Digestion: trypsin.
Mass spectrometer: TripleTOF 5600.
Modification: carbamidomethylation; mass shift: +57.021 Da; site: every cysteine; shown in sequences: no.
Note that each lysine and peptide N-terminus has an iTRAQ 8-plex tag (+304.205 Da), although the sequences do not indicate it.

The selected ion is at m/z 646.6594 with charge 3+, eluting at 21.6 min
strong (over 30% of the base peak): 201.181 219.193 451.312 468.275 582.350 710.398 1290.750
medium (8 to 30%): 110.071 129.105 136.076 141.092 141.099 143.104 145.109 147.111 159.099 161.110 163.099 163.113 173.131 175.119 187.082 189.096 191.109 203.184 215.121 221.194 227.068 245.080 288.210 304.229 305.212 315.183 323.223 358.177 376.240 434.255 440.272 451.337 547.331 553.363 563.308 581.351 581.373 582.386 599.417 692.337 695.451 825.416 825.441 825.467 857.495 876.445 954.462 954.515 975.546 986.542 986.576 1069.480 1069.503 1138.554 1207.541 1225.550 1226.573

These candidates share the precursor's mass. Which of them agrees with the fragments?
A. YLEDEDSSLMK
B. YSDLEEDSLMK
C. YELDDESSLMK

Answer: A (YLEDEDSSLMK). Matching the b and y ions to the spectrum gives 9 for A, 4 for B and 7 for C.

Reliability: very high, 99%
Ion assignments:
- 136.076: imm. Y
- 305.212: tag ion
- 440.272: a1
- 451.312: y1
- 468.275: b1
- 553.363: a2
- 581.351: b2
- 582.350: y2
- 695.451: y3
- 710.398: b3
- 825.441: b4
- 954.462: b5
- 1069.503: b6
- 1225.550: b8-H2O